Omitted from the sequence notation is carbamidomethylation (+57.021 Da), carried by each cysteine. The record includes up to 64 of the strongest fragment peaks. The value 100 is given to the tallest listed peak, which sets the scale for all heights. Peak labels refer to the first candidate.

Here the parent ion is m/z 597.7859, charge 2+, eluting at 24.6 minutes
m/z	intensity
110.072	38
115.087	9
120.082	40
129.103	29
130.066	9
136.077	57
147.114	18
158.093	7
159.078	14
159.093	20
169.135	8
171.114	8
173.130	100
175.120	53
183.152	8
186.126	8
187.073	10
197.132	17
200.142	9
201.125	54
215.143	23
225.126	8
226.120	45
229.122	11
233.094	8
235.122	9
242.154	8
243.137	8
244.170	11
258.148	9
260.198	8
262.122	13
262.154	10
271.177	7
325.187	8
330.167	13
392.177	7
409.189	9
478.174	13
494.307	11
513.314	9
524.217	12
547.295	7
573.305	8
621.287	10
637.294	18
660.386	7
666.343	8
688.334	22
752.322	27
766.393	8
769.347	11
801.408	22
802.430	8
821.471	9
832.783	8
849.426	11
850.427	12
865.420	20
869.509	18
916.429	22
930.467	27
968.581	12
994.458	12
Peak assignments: y1 +R 175.120 | y3 +SM[Oxidation] 409.189 | y4 +D 524.217 | y7 +IDL 865.420 | y8 +E 994.458 | b2 +SL 201.125 | b3 +E 330.167 | y1-NH3 158.093 | y5-CH4SO 573.305 | y6-CH4SO 688.334 | a2 173.130
Leading candidate: SLEIDLDSM[Oxidation]R
Est. probability: 99%
Alternative assignments: none in contention
PTMs: oxidation on M9
Chemical formula: C48H83N13O20S
Calculated monoisotopic mass: 1193.5598 Da
Mass error: -2.1 ppm
Intensity explained: 29%
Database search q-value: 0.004
From protein: Keratin, type I cytoskeletal 18 (KRT18, P05783)
Residues: 305-314
Taxon: Homo sapiens
Termini: one end was not made by the enzyme

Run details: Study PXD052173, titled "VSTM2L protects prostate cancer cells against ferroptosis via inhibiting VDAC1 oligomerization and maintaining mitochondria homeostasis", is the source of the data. The sample was prepared from Homo sapiens. Sample details: strain: LNCaP; material: cells; health: prostate cancer; genotype: overexpression of Flag-VDAC1; treatment: anti-Flag pull-down of VDAC1; extract: anti-Flag immunoprecipitate, gel bands. Proteins were subjected to digestion with trypsin. Fragmentation was carried out by HCD, with Q Exactive HF as the instrument.